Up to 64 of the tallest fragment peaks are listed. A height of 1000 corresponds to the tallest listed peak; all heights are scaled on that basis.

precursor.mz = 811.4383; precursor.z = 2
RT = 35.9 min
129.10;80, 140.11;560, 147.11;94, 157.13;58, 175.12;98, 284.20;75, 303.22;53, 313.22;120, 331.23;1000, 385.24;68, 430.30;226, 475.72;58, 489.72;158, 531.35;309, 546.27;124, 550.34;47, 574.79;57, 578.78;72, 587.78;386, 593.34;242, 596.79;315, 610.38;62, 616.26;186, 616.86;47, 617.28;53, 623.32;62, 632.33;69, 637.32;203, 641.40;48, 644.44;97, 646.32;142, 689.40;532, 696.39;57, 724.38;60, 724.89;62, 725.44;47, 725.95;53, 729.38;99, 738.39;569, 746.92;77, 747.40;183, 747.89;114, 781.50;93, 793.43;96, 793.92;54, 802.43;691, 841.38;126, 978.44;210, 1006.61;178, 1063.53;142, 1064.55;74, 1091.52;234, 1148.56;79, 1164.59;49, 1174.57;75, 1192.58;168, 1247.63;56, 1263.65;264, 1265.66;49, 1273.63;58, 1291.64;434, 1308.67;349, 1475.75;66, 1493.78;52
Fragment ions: 331.23 = y2 | 802.43 = parent-H2O++ | 738.39 = b13++ | 689.40 = y12++ | 1291.64 = b12 | 587.78 = b11-H2O++ | 596.79 = b11++ | 531.35 = y4 | 1263.65 = a12 | 1091.52 = b10 | 430.30 = y3 | 978.44 = b9 | 637.32 = b12-H2O++ | 1006.61 = y9 | 1192.58 = b11 | 489.72 = b9++ | 1063.53 = a10 | 646.32 = b12++ | 841.38 = b8 | 546.27 = b10++ | 313.22 = y2-H2O | 729.38 = b13-H2O++ | 644.44 = y5 | 147.11 = y1 | 781.50 = y6 | 129.10 = y1-H2O | 746.92 = y13++ | 1174.57 = b11-H2O | 284.20 = VK[Propionyl] internal | 385.24 = TVK[Propionyl] internal | 1273.63 = b12-H2O
Hits:
  EDSQRPGAHLTVK[Propionyl]K (90%)
Modifications: propionylation on K13
Calculated mass: 1620.8584 Da
Mass error: +2.3 ppm
Explained intensity: 69%
Bonds covered: 9 of 13
Neutral mass: 1620.862 Da
Residues the ladder does not order: S3-R5, P6-A8

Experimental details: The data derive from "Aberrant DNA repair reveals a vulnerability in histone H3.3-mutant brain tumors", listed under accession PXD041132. The sample comes from Homo sapiens. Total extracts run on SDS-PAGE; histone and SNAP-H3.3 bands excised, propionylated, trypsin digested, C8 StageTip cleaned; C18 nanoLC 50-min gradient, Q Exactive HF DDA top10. Conditions of this sample: strain: U2OS; material: cells (histone gel bands from total extract). Proteins were cut into peptides with trypsin. Data were collected with HCD fragmentation on Q Exactive HF.